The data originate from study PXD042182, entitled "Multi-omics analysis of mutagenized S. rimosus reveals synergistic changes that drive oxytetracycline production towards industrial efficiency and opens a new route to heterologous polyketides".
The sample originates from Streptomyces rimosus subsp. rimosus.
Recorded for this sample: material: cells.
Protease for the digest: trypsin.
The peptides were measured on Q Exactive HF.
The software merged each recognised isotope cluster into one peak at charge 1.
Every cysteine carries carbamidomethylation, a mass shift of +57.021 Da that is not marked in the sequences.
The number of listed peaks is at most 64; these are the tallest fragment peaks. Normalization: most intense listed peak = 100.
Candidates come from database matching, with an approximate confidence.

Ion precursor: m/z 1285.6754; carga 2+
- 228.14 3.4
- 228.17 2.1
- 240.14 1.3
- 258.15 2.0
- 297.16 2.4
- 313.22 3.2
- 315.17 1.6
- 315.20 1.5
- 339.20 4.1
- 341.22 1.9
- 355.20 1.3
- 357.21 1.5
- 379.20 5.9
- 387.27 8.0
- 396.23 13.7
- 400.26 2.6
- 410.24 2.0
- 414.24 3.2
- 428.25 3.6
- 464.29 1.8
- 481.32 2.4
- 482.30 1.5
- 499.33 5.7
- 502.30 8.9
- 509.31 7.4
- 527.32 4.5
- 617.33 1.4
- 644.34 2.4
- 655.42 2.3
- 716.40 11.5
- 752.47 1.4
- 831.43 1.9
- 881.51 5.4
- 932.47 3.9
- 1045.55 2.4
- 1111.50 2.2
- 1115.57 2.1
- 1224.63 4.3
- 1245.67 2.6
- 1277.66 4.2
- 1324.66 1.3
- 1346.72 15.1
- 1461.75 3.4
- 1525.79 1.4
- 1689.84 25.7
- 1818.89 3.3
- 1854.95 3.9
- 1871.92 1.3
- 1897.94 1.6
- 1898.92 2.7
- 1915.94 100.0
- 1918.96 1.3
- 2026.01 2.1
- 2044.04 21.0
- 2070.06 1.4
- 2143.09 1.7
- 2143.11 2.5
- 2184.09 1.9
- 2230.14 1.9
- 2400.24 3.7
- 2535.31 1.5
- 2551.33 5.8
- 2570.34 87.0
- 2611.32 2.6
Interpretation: GIGLSVKPEPMDTSLITDVDDLVR (99%)
Mods: none; Chemical formula: C111H188N28O39S; Theoretical neutral mass: 2569.3309 Da; Error: +2.1 ppm; Protein: Fructoselysine 3-epimerase (SRIMR7_12750, A0ABY3YZJ2); Position in protein: 142-165; Order not fixed by the main ion series: G1-I2, P10-M11, S14-L15, L22-R24
Marked peaks: b3 228.14 | internal VK 228.17 | internal GLS-18 240.14 | internal GLS 258.15 | a4 313.22 | internal SVK 315.20 | b4 341.22 | internal KPE 355.20 | internal GLSV 357.21 | y3 387.27 | a5 400.26 | b5-18 410.24 | b5 428.25 | a6 499.33 | y4 502.30 | b6-18 509.31 | b6 527.32 | y5 617.33 | b7 655.42 | y6 716.40 | b8 752.47 | y7 831.43 | b9 881.51 | y8 932.47 | y9 1045.55 | y20^2+ 1115.57 | b12 1224.63 | y11 1245.67 | y12 1346.72 | y13 1461.75 | b15 1525.79 | y15 1689.84 | y16 1818.89 | b18 1854.95 | y17-18 1897.94 | y17-17 1898.92 | y17 1915.94 | y18-18 2026.01 | y18 2044.04 | y19 2143.09 | b21 2184.09 | y20 2230.14 | y22 2400.24 | parent 2570.34